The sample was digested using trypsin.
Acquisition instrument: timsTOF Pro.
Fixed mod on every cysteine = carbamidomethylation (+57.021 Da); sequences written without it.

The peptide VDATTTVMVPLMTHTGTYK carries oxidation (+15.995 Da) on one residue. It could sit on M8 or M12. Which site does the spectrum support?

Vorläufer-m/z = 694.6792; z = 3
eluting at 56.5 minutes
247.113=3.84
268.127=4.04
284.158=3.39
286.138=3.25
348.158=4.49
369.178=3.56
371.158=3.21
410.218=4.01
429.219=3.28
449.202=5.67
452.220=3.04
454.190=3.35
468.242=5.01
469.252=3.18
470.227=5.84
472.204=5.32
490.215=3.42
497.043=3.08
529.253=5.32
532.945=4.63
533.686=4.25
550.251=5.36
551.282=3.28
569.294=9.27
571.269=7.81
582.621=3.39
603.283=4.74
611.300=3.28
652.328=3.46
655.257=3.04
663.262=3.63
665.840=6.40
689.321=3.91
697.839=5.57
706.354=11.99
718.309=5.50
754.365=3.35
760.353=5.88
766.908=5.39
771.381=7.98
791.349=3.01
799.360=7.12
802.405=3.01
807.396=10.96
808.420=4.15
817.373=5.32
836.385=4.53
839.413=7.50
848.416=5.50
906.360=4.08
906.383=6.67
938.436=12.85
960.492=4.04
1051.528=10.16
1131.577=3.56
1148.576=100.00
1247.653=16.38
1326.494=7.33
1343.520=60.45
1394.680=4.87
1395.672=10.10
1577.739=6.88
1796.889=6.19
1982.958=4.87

Supporting ion data: y8 at 938.436, y10 at 1148.576 and y11 at 1247.653. Fit: M8, not M12. The modified site is M8, giving VDATTTVM(+15.99)VPLMTHTGTYK.

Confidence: 99%
Explained peaks:
* 247.113 = VM(+15.99) internal
* 268.127 = b3-H2O
* 286.138 = b3
* 348.158 = TVM(+15.99) internal
* 369.178 = b4-H2O
* 468.242 = y4
* 470.227 = b5-H2O
* 551.282 = y5-H2O
* 569.294 = y5
* 571.269 = b6-H2O
* 665.840 = y12-CH4SO²⁺
* 689.321 = y6-NH3
* 697.839 = y12²⁺
* 706.354 = y6
* 807.396 = y7
* 817.373 = b8-H2O
* 839.413 = y15-H2O²⁺
* 848.416 = y15²⁺
* 938.436 = y8
* 1051.528 = y9
* 1148.576 = y10
* 1247.653 = y11
* 1394.680 = y12
* 1577.739 = y14-NH3
* 1796.889 = y16
* 1982.958 = y18